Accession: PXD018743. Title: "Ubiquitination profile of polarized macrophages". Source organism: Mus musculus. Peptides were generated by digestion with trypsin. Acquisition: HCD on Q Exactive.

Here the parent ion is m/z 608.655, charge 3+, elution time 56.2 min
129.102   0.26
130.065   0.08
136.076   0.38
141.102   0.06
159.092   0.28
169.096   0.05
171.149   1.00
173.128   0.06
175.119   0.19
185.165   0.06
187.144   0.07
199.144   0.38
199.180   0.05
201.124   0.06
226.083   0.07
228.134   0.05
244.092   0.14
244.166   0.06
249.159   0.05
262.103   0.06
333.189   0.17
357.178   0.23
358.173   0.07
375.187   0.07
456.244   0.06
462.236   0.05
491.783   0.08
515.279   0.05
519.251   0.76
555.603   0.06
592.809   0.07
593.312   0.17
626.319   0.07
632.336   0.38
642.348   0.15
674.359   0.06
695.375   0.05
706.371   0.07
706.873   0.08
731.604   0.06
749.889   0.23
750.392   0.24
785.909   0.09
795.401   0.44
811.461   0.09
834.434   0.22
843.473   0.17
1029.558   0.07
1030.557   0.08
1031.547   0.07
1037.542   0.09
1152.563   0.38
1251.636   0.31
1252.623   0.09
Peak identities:
136.076 → Y immonium
171.149 → a2
173.128 → internal SI-CO
175.119 → y1
199.144 → b2
201.124 → internal SI
244.092 → internal SSS-H2O
262.103 → internal SSS
333.189 → y3
358.173 → internal DK[GG]
375.187 → internal SSSI
462.236 → y4
515.279 → b9++
519.251 → y5
626.319 → y10++
632.336 → y6
674.359 → y11-NH3++
795.401 → y7
1029.558 → b9
1030.557 → b9 M+1
1037.542 → y8
1152.563 → y9
1251.636 → y10
Putative IDs: {"VVSSSIVDK[GG]YIGESAR": "99%"}
Modifications: a diglycine remnant of ubiquitin on K9
Monoisotopic mass: 1822.9425 Da
Matched intensity: 61%
Cleavages seen: 10 of 15
Organism: Mus musculus
Order not fixed by the main ion series: S3-I6, S14-A15